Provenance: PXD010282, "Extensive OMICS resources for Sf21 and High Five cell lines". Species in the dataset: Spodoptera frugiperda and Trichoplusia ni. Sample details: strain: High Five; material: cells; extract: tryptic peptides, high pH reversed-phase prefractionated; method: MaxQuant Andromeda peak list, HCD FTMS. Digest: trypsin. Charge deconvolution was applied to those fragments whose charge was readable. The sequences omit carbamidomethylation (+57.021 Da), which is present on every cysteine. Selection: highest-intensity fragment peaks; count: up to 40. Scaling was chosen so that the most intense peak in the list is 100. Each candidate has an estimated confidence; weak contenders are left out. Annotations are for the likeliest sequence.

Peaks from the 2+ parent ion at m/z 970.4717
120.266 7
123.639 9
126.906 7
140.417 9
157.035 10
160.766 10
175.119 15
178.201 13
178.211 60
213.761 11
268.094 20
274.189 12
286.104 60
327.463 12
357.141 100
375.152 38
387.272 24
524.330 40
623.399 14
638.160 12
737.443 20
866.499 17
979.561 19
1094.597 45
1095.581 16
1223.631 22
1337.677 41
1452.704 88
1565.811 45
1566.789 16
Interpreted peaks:
175.119 y1
274.189 y2
387.272 y3
524.330 y4
623.399 y5
737.443 y6
866.499 y7
979.561 y8
1094.597 y9
1223.631 y10
1337.677 y11
1452.704 y12
1565.811 y13
375.152 b4
286.104 b3-H2O
357.141 b4-H2O
Rank 1: [+42.0106]-SSSALDNEDLENVHLVR
Chance of being right: 0.99
Modifications: acetylation on the N-terminus; Chemical formula: C80H130N24O32; Calculated mass: 1938.9283 Da; Protein match: Uncharacterized protein LOC113505108 isoform X1 (LOC113505108, A0A7E5WRN1); Position in protein: 2-18; Stretches of unproven order: S1-A4